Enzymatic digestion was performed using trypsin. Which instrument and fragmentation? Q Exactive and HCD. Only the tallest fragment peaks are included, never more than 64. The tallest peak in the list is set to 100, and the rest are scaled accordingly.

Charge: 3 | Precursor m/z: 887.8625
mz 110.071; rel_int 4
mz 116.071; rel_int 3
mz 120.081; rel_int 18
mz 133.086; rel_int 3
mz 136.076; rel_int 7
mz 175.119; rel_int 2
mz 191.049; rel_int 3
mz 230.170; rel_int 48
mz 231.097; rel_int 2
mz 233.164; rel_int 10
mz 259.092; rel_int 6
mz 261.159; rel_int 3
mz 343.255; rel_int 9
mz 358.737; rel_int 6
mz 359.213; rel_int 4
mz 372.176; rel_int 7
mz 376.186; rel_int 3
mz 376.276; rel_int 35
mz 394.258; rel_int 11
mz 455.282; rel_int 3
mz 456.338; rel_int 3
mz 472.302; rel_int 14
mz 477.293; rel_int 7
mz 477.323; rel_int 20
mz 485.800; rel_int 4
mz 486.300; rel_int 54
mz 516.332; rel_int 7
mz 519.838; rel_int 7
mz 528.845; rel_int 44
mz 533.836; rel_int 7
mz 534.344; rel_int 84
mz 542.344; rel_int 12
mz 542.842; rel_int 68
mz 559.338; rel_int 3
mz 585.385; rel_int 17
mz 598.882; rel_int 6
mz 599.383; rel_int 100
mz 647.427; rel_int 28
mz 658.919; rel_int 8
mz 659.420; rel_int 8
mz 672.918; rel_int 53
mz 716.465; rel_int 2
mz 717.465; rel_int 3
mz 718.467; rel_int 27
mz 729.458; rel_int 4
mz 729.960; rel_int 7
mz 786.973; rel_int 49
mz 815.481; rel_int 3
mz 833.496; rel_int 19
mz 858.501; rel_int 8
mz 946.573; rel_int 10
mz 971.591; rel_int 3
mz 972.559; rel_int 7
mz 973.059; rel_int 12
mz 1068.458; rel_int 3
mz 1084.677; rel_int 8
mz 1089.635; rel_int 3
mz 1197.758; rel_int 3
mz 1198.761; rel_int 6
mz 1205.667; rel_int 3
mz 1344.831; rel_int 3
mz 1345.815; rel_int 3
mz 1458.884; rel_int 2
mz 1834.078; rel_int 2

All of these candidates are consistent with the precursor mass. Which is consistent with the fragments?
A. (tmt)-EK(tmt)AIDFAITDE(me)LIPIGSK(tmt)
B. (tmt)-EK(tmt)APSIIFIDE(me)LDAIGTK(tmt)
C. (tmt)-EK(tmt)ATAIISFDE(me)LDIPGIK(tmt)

(tmt)-EK(tmt)APSIIFIDE(me)LDAIGTK(tmt), labeled B. Match counts for b and y ions: 5 for A, 24 for B and 5 for C.

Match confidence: highly likely
Assignments: Imm-F = 120.081, intact tag = 230.170, internal-DE(me)-CO = 231.097, internal-IF-CO = 233.164, internal-DE(me) = 259.092, internal-IF = 261.159, b2²⁺ = 358.737, b1 = 359.213, internal-IDE(me) = 372.176, internal-FID = 376.186, y1 = 376.276, b3²⁺ = 394.258, b5-H2O²⁺ = 477.293, y2 = 477.323, b5²⁺ = 486.300, y3-H2O = 516.332, b6-H2O²⁺ = 533.836, y3 = 534.344, b6²⁺ = 542.842, b7²⁺ = 599.383, y4 = 647.427, b8²⁺ = 672.918, b2 = 716.465, y5 = 718.467, b9²⁺ = 729.458, b10²⁺ = 786.973, y6-H2O = 815.481, y6 = 833.496, b11²⁺ = 858.501, y7 = 946.573, b5 = 971.591, b13²⁺ = 972.559, b13²⁺ iso1 = 973.059, b6 = 1084.677, y8 = 1089.635, b7 = 1197.758, b8 = 1344.831